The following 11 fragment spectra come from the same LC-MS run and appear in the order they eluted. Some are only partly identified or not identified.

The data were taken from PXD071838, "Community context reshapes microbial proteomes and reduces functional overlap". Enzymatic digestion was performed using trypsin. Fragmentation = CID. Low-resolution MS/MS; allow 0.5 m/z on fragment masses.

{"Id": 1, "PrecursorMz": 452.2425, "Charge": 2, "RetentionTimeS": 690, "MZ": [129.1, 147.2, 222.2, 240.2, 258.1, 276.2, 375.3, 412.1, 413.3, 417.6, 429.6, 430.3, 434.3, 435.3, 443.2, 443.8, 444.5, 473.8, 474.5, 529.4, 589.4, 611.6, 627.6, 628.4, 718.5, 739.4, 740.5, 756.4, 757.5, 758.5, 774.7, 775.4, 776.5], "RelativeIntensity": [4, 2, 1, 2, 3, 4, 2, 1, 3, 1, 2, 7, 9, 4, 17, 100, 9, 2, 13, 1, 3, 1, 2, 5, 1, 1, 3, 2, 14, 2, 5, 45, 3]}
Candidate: KGQ[Deamidated]DVVEK
Match confidence: very strong
Identified fragments: 129.1 y1-18, 147.2 y1, 258.1 y2-18, 276.2 y2, 375.3 y3, 413.3 b4-17, 430.3 b4, 443.2 parent-18^2, 474.5 y4, 529.4 b5, 589.4 y5, 628.4 b6, 739.4 b7-18, 740.5 b7-17, 757.5 b7, 775.4 y7, 776.5 y7 M+1

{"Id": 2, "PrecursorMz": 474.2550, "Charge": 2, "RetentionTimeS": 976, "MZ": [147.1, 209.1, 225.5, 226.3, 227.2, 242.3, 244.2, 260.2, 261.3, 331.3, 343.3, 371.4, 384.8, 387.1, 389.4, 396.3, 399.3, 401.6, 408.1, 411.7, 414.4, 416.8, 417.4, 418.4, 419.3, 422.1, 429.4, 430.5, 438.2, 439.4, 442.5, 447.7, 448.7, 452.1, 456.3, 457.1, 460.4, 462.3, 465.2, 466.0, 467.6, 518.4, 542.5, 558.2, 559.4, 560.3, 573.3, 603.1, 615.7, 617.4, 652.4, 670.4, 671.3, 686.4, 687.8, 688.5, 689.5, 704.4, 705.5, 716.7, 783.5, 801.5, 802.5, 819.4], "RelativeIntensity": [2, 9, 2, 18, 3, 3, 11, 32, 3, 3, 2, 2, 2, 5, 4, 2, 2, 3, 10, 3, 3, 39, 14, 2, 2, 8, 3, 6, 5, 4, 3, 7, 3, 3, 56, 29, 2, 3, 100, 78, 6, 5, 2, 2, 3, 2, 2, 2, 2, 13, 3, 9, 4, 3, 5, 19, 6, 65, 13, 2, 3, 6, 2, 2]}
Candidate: N[Deamidated]KSVEEIK
Match confidence: very strong
Identified fragments: 147.1 y1, 226.3 b2-18, 242.3 y2-18, 244.2 b2, 260.2 y2, 331.3 b3, 389.4 y3, 416.8 y7^2, 465.2 parent-18^2, 518.4 y4, 559.4 b5, 617.4 y5, 670.4 b6-18, 686.4 y6-18, 688.5 b6, 689.5 b6 M+1, 704.4 y6, 705.5 y6 M+1, 783.5 b7-18, 801.5 b7, 802.5 b7 M+1

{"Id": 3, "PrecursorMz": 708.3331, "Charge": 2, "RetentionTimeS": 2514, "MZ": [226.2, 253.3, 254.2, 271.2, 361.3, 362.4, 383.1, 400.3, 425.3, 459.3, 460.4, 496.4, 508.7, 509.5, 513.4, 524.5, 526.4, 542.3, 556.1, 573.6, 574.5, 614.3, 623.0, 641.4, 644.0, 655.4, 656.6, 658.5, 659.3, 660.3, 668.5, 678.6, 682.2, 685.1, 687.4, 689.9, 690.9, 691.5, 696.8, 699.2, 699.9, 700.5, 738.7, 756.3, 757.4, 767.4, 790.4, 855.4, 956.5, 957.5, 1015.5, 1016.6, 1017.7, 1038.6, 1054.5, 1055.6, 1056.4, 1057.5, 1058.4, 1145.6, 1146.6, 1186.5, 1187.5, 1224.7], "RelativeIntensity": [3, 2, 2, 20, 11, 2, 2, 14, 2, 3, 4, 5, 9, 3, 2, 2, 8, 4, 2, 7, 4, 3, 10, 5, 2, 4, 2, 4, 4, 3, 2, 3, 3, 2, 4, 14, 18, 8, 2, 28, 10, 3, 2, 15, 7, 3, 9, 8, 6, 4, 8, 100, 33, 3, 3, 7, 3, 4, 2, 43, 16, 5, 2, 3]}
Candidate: NGVEPQ[Deamidated]SENVWR
Match confidence: strong
Identified fragments: 253.3 b3-18, 254.2 b3-17, 271.2 b3, 361.3 y2, 362.4 y2 M+1, 383.1 b4-17, 400.3 b4, 460.4 y3, 508.7 y8^2, 623.0 y10^2, 699.2 parent-18^2, 790.4 y6, 956.5 b9, 957.5 b9 M+1, 1016.6 y8, 1017.7 y8 M+1, 1038.6 b10-17, 1055.6 b10, 1056.4 b10 M+1, 1145.6 y9, 1146.6 y9 M+1

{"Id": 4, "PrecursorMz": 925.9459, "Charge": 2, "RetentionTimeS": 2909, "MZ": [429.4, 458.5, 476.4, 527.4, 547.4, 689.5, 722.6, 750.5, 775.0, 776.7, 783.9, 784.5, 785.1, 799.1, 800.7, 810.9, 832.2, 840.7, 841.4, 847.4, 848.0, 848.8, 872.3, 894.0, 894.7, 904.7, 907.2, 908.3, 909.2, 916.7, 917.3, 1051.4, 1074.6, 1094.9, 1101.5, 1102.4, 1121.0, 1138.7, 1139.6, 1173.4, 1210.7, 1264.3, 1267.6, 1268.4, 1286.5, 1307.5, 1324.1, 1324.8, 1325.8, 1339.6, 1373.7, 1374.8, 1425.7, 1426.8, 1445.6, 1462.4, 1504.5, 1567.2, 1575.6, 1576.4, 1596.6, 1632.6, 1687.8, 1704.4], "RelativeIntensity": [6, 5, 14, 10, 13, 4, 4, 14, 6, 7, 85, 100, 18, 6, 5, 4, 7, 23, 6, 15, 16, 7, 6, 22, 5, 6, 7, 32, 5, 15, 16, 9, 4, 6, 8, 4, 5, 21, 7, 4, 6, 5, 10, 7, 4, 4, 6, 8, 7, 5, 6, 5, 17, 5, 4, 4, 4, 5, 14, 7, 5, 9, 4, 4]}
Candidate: LGIPMAESGM[Oxidation]ASNVEEAK as its M+1 isotope
Match confidence: strong
Identified fragments: 476.4 y4, 689.5 y6, 783.9 y15^2, 840.7 y16^2, 847.4 y8, 916.7 parent-18^2, 917.3 parent-17^2, 1051.4 y10, 1074.6 b11, 1138.7 y11, 1139.6 y11 M+1, 1267.6 y12, 1268.4 y12 M+1, 1632.6 b16

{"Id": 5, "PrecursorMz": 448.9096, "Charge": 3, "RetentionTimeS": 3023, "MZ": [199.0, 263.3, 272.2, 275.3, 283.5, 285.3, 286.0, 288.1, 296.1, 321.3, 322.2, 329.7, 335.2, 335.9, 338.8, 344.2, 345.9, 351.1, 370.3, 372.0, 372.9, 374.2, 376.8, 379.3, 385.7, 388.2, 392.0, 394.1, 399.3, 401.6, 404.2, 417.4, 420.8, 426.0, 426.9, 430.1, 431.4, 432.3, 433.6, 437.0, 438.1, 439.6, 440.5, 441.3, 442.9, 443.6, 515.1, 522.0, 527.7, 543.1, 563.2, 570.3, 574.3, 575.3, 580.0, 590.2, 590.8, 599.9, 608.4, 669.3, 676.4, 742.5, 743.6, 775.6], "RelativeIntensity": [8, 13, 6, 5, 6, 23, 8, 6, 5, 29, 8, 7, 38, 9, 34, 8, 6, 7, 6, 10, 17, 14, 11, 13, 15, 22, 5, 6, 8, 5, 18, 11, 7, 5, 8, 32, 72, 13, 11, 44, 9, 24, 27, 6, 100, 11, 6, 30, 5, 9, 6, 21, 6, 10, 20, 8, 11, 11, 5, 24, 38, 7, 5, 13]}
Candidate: FHN[Deamidated]AVVTSDLIK
Match confidence: strong
Identified fragments: 285.3 b2, 335.2 b6^2, 338.8 y6^2, 385.7 b7^2, 388.2 y7^2, 442.9 parent-18^3, 570.3 b5, 575.3 y5, 669.3 b6, 676.4 y6, 775.6 y7

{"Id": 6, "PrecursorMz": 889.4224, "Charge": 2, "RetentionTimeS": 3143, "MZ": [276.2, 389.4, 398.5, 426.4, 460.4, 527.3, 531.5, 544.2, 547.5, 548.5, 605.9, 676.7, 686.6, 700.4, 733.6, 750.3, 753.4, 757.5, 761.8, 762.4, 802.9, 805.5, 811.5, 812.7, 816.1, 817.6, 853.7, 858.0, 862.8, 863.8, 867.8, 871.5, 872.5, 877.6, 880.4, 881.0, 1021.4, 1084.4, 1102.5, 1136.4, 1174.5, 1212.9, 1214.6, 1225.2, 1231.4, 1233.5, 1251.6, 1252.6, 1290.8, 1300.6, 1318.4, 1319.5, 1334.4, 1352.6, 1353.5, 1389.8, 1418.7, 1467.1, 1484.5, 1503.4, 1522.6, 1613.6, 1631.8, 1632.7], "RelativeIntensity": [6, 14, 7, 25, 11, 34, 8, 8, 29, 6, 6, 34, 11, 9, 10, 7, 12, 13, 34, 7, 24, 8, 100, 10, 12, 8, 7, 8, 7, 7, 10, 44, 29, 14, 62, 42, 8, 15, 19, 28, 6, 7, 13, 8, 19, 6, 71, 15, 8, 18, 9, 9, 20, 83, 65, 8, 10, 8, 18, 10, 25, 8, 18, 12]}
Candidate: GVVGLTDDDTQ[Deamidated]ESALEK
Match confidence: very strong
Identified fragments: 276.2 y2, 389.4 y3, 398.5 a5, 426.4 b5, 460.4 y4, 527.3 b6, 547.5 y5, 548.5 y5 M+1, 676.7 y12^2 or y6, 733.6 y13^2, 757.5 b8, 761.8 y14^2, 805.5 y7, 811.5 y15^2, 880.4 parent-18^2, 1021.4 y9, 1084.4 b11-18, 1102.5 b11, 1136.4 y10, 1214.6 b12-17, 1231.4 b12, 1233.5 y11-18, 1251.6 y11, 1252.6 y11 M+1, 1300.6 b13-18, 1318.4 b13, 1319.5 b13 M+1, 1352.6 y12, 1353.5 y12 M+1, 1389.8 b14, 1522.6 y14, 1613.6 b16-18, 1631.8 b16, 1632.7 b16 M+1

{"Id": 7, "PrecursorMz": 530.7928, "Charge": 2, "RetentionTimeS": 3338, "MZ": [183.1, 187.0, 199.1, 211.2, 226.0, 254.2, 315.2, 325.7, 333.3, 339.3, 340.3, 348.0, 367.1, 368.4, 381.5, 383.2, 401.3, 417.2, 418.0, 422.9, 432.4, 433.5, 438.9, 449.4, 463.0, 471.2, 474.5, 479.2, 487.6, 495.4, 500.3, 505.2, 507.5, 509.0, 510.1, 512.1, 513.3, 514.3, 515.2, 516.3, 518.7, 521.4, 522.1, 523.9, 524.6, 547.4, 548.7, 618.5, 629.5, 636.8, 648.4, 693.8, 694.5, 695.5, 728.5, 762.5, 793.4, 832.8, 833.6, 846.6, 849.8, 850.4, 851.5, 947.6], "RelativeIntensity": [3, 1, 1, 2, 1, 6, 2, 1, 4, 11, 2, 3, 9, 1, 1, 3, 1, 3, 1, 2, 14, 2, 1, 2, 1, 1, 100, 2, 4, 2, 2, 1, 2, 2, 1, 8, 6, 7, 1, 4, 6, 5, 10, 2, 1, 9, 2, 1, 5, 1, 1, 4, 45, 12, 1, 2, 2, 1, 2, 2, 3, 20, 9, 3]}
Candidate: LPGVFN[Deamidated]VSAR
Match confidence: very strong
Identified fragments: 183.1 a2, 211.2 b2, 333.3 y3, 339.3 a4, 348.0 y6^2, 367.1 b4, 432.4 y4, 433.5 y4 M+1, 474.5 y9^2, 514.3 b5, 515.2 b5 M+1, 522.1 parent-18^2, 547.4 y5, 629.5 b6, 694.5 y6, 695.5 y6 M+1, 833.6 y8-17, 850.4 y8, 851.5 y8 M+1, 947.6 y9

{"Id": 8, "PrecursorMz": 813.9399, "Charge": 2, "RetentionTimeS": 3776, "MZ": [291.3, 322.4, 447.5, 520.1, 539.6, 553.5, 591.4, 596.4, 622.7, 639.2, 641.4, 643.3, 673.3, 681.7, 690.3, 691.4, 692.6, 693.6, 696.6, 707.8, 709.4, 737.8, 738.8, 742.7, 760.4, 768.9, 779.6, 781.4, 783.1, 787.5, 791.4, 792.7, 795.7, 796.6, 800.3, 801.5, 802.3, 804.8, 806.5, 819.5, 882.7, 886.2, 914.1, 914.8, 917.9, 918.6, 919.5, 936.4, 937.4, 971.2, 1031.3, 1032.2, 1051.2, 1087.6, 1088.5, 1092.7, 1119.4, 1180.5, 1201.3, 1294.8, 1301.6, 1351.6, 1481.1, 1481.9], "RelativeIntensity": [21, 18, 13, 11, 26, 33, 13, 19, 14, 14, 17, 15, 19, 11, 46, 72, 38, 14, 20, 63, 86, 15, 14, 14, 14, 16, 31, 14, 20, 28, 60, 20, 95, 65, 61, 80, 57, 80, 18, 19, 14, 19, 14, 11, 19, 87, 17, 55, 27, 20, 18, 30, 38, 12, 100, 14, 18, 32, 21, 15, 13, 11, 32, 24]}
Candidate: NVIVLGLVQDEN[Deamidated]GQK
Match confidence: weak
Could also be: NVIVLGLVQDENGQ[Deamidated]K - weak; NVIVLGLVQ[Deamidated]DENGQK - very weak
Too few site-determining ions to place the modification firmly.
Identified fragments, taking the likeliest candidate: 539.6 b5, 596.4 b6, 673.3 y6-18, 691.4 y6, 707.8 y13^2, 709.4 b7, 804.8 parent-18^2, 819.5 y7, 918.6 y8, 919.5 y8 M+1, 936.4 b9, 937.4 b9 M+1, 1031.3 y9, 1088.5 y10, 1180.5 b11

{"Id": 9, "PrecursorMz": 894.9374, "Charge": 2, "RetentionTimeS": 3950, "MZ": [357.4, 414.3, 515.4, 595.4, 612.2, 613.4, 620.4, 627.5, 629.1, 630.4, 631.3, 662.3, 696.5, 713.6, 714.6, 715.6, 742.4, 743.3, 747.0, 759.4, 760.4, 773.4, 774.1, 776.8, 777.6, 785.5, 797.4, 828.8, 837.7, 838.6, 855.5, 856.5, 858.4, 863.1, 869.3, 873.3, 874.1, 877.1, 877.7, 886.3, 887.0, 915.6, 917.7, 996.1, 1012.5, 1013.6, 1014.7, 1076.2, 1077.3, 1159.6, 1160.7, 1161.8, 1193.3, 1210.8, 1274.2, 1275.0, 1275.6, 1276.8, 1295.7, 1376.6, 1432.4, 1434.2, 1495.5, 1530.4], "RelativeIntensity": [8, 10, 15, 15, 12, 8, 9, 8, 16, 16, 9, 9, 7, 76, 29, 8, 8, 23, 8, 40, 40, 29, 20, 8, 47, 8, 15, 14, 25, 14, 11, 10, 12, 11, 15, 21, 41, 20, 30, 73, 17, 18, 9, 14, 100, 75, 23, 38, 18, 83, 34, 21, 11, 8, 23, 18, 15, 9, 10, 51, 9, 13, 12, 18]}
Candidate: N[Deamidated]QLGTDFPSDPVEQLK
Match confidence: weak
Could also be: NQ[Deamidated]LGTDFPSDPVEQLK - very weak
Too few site-determining ions to place the modification firmly.
Identified fragments, taking the likeliest candidate: 357.4 b3, 414.3 b4, 515.4 b5, 612.2 b6-18, 613.4 b6-17, 630.4 b6, 696.5 y6-17, 713.6 y6, 714.6 y6 M+1, 759.4 b7-18, 760.4 b7-17, 773.4 y14^2, 777.6 b7, 837.7 y15^2, 886.3 parent-18^2, 915.6 y8, 1012.5 y9, 1013.6 y9 M+1, 1076.2 b10, 1077.3 b10 M+1, 1159.6 y10, 1160.7 y10 M+1

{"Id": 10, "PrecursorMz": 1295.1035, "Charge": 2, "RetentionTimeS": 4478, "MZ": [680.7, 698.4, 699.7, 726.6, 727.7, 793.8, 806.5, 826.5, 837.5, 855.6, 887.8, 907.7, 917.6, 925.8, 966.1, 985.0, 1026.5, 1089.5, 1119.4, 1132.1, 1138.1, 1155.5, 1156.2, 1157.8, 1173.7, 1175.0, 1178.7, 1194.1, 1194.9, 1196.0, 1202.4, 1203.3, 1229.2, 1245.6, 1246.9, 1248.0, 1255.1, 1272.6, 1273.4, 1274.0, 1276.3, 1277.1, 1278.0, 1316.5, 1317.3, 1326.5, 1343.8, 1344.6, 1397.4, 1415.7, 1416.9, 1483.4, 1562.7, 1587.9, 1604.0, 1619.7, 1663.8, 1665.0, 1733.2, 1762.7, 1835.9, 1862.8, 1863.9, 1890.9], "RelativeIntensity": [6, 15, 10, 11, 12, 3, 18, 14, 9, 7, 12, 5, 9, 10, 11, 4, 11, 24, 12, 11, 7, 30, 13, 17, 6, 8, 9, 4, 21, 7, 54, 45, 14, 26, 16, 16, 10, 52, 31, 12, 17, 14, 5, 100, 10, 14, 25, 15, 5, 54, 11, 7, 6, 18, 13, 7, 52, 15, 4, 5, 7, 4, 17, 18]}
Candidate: ALPEGTEQVTFVANFEEAESEYK as its M+1 isotope
Match confidence: very strong
Identified fragments: 698.4 b7, 826.5 b8, 855.6 y7, 1026.5 b10, 1089.5 y19^2, 1173.7 b11, 1202.4 y21^2, 1245.6 y10, 1272.6 b12, 1316.5 y11, 1343.8 b13, 1344.6 b13 M+1, 1415.7 y12, 1416.9 y12 M+1, 1562.7 y13, 1663.8 y14, 1890.9 y16

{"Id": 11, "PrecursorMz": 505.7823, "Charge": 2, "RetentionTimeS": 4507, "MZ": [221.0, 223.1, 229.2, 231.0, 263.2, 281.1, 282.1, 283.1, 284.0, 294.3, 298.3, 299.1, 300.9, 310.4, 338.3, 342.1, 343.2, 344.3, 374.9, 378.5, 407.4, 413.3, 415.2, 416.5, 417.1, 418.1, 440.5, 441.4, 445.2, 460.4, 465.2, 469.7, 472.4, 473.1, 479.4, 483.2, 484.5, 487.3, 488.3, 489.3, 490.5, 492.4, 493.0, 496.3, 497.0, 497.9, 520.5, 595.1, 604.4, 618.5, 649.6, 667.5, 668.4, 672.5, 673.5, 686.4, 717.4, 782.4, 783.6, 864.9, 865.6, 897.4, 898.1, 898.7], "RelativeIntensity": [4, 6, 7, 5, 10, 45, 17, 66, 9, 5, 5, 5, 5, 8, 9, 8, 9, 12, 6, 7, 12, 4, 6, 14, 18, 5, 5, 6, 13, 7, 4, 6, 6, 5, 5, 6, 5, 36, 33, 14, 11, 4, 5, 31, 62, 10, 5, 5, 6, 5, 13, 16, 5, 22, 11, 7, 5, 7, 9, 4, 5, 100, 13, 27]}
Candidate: IN[Deamidated]DFILFK
Match confidence: very strong
Identified fragments: 229.2 b2, 294.3 y2, 344.3 b3, 407.4 y3, 497.0 parent-18^2, 520.5 y4, 604.4 b5, 667.5 y5, 668.4 y5 M+1, 717.4 b6, 897.4 y7